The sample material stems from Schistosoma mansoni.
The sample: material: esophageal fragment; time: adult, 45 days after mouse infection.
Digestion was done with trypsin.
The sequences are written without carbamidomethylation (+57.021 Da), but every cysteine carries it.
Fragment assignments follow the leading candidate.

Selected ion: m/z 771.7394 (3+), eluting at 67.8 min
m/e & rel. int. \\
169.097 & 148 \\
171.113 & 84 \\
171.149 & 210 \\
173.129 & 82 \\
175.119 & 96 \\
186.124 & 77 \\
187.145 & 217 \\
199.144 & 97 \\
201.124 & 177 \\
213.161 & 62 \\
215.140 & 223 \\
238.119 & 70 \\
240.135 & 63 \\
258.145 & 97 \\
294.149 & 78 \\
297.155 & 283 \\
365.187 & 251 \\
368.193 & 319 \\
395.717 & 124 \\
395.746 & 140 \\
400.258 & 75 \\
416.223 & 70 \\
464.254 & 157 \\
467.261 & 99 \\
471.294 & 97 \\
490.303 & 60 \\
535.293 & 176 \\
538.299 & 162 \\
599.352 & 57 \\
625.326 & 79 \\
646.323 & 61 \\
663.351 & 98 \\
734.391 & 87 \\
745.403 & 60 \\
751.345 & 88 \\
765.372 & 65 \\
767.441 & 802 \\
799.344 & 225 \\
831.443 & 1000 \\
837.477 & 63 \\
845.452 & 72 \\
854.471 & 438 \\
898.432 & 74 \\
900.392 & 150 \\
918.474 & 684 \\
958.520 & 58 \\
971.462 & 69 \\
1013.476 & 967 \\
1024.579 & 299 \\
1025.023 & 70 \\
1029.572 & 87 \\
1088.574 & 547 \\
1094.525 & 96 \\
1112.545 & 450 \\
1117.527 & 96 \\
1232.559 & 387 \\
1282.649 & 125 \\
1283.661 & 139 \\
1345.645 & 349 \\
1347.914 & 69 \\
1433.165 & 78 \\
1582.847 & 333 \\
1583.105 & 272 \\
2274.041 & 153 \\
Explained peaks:
294.149	y2
365.187	y3
464.254	y4
535.293	y5
663.351	y6
734.391	y7
831.443	y8
416.223	y8 2+
918.474	y9
1088.574	y11
215.140	b2
490.303	b4
1013.476	b8
1112.545	b9
1282.649	b11
400.258	y4-CH4SO
471.294	y5-CH4SO
599.352	y6-CH4SO
646.323	y6-NH3
767.441	y8-CH4SO
854.471	y9-CH4SO
1024.579	y11-CH4SO
1094.525	b9-H2O
187.145	a2
169.097	int(PA)
171.113	int(LG)
173.129	int(LS-CO)
201.124	int(LS)
213.161	int(VL)
240.135	int(GLS-H2O)
258.145	int(GLS)
297.155	int(PAQ)
368.193	int(PAQA)
467.261	int(PAQAV)
538.299	int(PAQAVA)
1283.661	b11 isotope
ID: ITFKTFCDVLGLSPAQAVAM[Oxidation]K
Chance of being right: 0.99
PTMs: oxidation on M20 | Formula: C104H169N25O30S2 | Calculated mass: 2312.1909 Da | Matched intensity: 70% | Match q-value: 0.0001 | Protein match: Sm 20.8 (Sm 20.8, P91804) | Location: 53-73 | Species: Schistosoma mansoni | Order not fixed by the main ion series: I1-T2, F3-K4, T5-D8, M20-K21
Probable co-eluting peptide: VVLDENEYFLFR, 2+, precursor 772.39. Ions: y1 175.119, b2 199.144, y5 745.403, y8 1117.527, y9 1232.559, y10 1345.645